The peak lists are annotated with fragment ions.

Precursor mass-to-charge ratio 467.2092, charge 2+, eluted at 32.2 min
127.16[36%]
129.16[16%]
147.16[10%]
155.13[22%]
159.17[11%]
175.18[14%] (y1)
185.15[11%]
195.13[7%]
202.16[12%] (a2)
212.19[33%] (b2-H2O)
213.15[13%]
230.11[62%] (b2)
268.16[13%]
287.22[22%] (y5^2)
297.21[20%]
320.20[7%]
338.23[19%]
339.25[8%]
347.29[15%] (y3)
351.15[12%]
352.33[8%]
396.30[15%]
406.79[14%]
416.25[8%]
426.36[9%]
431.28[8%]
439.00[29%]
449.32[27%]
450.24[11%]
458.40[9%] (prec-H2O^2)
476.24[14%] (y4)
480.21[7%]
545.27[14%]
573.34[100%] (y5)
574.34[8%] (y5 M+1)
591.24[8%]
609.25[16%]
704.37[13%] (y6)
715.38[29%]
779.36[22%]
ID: DNMPEATR - 99%
Formula: C36H60N12O15S
Error: +1.8 ppm
Explained intensity: 41%
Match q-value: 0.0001

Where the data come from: The biological material was derived from Salmonella phage SPN3US. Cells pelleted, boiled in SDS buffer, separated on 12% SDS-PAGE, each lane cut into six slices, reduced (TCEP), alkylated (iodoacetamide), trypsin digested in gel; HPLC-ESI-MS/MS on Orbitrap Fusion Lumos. Sample conditions: material: cells; medium: M9CA medium with glucose. The proteins were cleaved with trypsin. The instrument in this experiment was Orbitrap Fusion Lumos. Fragment tolerance: 0.5 m/z.